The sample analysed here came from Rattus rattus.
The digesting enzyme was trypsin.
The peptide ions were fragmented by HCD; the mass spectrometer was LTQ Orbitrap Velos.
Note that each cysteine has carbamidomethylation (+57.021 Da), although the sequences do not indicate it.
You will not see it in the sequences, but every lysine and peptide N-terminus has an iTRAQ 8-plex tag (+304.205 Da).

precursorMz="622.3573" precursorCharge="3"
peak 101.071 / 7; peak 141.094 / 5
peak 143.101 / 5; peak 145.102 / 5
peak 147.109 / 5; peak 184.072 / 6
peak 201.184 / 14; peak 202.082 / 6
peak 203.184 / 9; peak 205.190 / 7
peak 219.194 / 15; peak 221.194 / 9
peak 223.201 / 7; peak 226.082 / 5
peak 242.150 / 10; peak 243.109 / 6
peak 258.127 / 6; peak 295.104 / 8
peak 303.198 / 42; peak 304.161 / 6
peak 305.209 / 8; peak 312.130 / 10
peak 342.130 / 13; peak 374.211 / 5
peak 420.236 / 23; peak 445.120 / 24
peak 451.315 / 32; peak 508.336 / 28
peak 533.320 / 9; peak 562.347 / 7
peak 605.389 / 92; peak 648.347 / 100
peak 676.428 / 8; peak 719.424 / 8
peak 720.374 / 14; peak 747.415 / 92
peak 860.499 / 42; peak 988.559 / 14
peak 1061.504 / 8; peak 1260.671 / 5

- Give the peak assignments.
  451.315 y1 +K | 508.336 y2 +G | 605.389 y3 +P | 303.198 y3 2+ | 676.428 y4 +A | 420.236 b1 +D | 533.320 b2 +L | 648.347 b3 +D | 747.415 b4 +V | 860.499 b5 +L | 988.559 b6 +Q | 1260.671 b9 +NSA | 719.424 a4 | 184.072 internal NS-H2O | 202.082 internal NS | 242.150 internal LQ | 243.109 internal QN | 101.071 imm. Q | 305.209 whole tag

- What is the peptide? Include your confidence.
  * DLDVLQNSAPGK: 0.99

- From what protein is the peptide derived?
  Centromere protein Q (Cenpq, Q66H02, Rattus norvegicus), residues 243 to 254; it is shared, with other genes numbering 1.

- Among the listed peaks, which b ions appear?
  b1, b2, b3, b4, b5, b6 and b9.

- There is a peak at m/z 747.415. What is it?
  Identity of m/z 747.415: b4 - the first 4 residues (DLDV), charge 1+.